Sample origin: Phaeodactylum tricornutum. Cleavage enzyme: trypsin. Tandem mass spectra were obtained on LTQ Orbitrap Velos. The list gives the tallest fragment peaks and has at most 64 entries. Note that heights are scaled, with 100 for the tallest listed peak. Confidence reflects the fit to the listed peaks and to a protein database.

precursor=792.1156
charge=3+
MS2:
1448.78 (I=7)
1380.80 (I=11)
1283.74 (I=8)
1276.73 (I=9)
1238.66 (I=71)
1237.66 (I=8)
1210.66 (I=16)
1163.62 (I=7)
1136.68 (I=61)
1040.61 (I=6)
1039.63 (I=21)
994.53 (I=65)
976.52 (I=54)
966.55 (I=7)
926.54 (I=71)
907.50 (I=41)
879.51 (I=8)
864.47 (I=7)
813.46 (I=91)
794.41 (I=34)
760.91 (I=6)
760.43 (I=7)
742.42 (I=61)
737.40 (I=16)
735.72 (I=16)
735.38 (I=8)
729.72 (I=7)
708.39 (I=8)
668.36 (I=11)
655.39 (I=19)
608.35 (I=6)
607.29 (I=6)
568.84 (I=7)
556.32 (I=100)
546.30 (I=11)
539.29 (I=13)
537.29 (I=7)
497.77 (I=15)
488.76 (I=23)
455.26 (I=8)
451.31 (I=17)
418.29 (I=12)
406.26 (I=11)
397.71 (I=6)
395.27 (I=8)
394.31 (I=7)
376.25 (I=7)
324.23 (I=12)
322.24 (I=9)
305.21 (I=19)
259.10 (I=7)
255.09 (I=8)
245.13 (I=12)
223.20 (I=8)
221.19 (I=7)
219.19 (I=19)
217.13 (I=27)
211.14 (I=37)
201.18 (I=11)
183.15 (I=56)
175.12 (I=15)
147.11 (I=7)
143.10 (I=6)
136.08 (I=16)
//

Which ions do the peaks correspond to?
- 175.12: y1
- 556.32: y5
- 655.39: y6
- 742.42: y7
- 813.46: y8
- 926.54: y9
- 1039.63: y10
- 1136.68: y11
- 568.84: y11 2+
- 1283.74: y12
- 1380.80: y13
- 406.26: b1
- 608.35: b3
- 737.40: b4
- 794.41: b5
- 907.50: b6
- 994.53: b7
- 1238.66: b9
- 1448.78: b11
- 539.29: y5-NH3
- 455.26: y9-NH3 2+
- 976.52: b7-H2O
- 1210.66: a9
- 183.15: internal PI-CO
- 211.14: internal PI
- 217.13: internal PF-CO
- 245.13: internal PF
- 324.23: internal PIL
- 305.21: cleaved tag

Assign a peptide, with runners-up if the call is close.
(itraq8)-TTTEGLSPFPILASVPINGR
Estimated confidence: very high